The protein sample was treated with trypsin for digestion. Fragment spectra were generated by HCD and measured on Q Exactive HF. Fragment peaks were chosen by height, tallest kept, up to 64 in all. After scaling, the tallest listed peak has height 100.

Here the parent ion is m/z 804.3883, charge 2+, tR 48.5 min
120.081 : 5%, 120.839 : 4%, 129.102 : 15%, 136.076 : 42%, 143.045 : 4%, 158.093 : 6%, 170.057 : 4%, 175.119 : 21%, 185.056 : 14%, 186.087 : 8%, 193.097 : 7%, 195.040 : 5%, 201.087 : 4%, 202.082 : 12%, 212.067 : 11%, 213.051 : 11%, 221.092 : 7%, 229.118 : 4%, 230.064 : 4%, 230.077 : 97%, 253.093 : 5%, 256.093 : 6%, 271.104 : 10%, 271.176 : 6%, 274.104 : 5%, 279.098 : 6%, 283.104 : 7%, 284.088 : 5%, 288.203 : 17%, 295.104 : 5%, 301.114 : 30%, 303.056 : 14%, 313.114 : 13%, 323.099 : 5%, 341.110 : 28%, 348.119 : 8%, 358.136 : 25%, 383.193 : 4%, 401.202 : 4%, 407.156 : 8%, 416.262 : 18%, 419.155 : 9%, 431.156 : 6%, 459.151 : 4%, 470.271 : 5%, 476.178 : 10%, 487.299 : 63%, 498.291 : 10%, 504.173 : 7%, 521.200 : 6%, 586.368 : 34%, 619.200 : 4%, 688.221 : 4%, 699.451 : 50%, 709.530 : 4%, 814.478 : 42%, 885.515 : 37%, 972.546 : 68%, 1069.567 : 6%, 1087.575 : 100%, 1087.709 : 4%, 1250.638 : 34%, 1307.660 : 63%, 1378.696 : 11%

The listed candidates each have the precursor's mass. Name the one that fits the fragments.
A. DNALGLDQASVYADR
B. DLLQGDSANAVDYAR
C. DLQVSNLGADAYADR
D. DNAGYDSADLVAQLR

The answer is D, DNAGYDSADLVAQLR. Ion types: b and y; matched: 5 for A, 2 for B, 2 for C and 17 for D.

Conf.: very strong
Fragment annotation: 136.076 = imm. Y | 158.093 = y1-NH3 | 175.119 = y1 | 186.087 = internal-NA | 193.097 = internal-GY-CO | 202.082 = a2 | 212.067 = b2-H2O | 213.051 = b2-NH3 | 221.092 = internal-GY | 229.118 = internal-DL | 230.077 = b2 | 256.093 = internal-DSA-H2O | 271.176 = y2-NH3 | 274.104 = internal-DSA | 279.098 = internal-YD | 283.104 = b3-H2O | 284.088 = b3-NH3 | 288.203 = y2 | 301.114 = b3 | 341.110 = b4-NH3 | 358.136 = b4 | 407.156 = internal-AGYD | 416.262 = y3 | 470.271 = y4-NH3 | 487.299 = y4 | 504.173 = b5-NH3 | 521.200 = b5 | 586.368 = y5 | 619.200 = b6-NH3 | 699.451 = y6 | 814.478 = y7 | 885.515 = y8 | 972.546 = y9 | 1069.567 = y10-H2O | 1087.575 = y10 | 1250.638 = y11 | 1307.660 = y12 | 1378.696 = y13